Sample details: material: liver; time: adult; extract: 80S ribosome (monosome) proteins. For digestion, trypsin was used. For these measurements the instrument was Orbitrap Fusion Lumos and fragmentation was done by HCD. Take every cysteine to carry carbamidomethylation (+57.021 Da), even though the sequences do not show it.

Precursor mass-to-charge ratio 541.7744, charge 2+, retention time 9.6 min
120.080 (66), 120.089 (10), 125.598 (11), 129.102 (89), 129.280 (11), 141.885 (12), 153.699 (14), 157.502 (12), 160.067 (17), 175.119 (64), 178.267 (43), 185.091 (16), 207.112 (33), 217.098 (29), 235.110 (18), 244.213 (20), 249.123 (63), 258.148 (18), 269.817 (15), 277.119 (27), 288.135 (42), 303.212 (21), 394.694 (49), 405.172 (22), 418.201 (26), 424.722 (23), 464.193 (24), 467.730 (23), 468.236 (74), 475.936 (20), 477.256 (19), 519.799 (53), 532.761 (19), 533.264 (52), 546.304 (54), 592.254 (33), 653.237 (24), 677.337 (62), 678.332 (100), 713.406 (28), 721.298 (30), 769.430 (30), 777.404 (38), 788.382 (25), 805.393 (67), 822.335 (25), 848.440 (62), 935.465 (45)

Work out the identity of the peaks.
120.080: imm(F)
175.119: y1
207.112: a2
217.098: b2-H2O
235.110: b2
288.135: b3-H2O
303.212: y2
424.722: y7^2
468.236: y8^2
532.761: precursor-H2O^2
533.264: precursor-NH3^2
678.332: y5
777.404: y6
848.440: y7
935.465: y8

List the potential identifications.
FSAVCNTKR
Confidence: 0.99

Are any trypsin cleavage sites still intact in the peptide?
Yes: after K8 (1 in all).

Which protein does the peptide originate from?
ATP-binding cassette sub-family A member 6 (Abca6, Q8K441), residues 962 to 970.

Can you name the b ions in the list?
b2.

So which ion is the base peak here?
For m/z 678.332, the assignment is y5: the last 5 residues (CNTKR), charge 1+.